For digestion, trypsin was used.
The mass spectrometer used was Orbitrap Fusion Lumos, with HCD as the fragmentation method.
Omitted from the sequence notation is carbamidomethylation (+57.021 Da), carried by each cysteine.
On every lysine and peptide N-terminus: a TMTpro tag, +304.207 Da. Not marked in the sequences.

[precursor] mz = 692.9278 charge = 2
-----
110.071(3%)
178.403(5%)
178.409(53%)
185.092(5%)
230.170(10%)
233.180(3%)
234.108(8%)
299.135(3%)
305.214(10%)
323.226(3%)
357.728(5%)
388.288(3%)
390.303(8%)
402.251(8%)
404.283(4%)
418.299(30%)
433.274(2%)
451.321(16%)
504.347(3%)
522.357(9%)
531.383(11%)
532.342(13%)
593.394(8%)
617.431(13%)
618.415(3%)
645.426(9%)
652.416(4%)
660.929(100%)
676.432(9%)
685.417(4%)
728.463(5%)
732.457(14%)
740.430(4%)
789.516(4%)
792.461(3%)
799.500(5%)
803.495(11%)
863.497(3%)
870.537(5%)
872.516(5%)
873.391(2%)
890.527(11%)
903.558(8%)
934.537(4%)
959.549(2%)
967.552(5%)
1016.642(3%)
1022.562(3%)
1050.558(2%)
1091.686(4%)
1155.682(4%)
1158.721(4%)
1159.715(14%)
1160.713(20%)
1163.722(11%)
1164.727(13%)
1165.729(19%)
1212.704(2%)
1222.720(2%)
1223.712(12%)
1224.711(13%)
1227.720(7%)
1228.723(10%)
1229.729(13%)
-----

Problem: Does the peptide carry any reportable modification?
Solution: Modified: yes (oxidation on M4).

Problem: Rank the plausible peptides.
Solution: LNIM[+15.9949]AAK - secure, 99%

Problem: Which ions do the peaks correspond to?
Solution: 660.93 = precursor-CH4SO++, 418.30 = b1, 451.32 = y1, 532.34 = b2, 617.43 = a3, 305.21 = tag ion, 522.36 = y2, 676.43 = y4-CH4SO, 645.43 = b3, 903.56 = y6-CH4SO, 593.39 = y3, 390.30 = a1, 799.50 = b5-CH4SO, 967.55 = y6, 728.46 = b4-CH4SO, 870.54 = b6-CH4SO, 789.52 = y5-CH4SO, 740.43 = y4, 934.54 = b6, 792.46 = b4, 504.35 = a2, 863.50 = b5